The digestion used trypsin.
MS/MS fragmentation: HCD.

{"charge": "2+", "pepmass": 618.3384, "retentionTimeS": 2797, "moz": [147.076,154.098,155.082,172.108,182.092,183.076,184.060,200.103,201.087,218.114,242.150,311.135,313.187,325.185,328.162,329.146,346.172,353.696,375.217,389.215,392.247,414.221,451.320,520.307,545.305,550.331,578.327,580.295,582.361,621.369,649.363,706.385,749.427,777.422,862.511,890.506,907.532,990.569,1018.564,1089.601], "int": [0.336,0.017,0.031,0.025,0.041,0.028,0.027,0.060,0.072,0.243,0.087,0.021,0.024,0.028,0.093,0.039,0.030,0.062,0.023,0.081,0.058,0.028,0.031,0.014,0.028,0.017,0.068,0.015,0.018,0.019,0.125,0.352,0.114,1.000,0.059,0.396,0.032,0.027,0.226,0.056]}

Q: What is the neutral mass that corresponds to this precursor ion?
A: The neutral mass is 1234.662 Da, from (m/z − 1.00728) × 2.

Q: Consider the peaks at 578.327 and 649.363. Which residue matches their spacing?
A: Measured gap 71.036 versus residue mass 71.037: a match to alanine (A).

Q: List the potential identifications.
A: [TMTpro]-SWAGAIQAQ (very strong, 99%)

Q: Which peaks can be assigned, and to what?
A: 777.422: b5; 890.506: b6; 706.385: b4; 147.076: y1; 218.114: y2; 1018.564: b7; 649.363: b3; 749.427: a5; 328.162: y3-H2O; 242.150: int IQ; 201.087: y2-NH3; 578.327: b2; 200.103: y2-H2O; 862.511: a6; 392.247: b1; 1089.601: b8; 329.146: y3-NH3; 346.172: y3; 990.569: a7; 313.187: int AIQ; 621.369: a3; 550.331: a2

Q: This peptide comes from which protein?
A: Alpha-1-syntrophin (Snta1, Q61234), residues 253 to 261.

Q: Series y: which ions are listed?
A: y1, y2 and y3.

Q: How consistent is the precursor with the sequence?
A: Error -0.7 ppm vs. calculated m/z 618.3388.

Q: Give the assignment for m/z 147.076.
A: At m/z 147.076: y1, corresponding to the last residue (Q), charge 1+.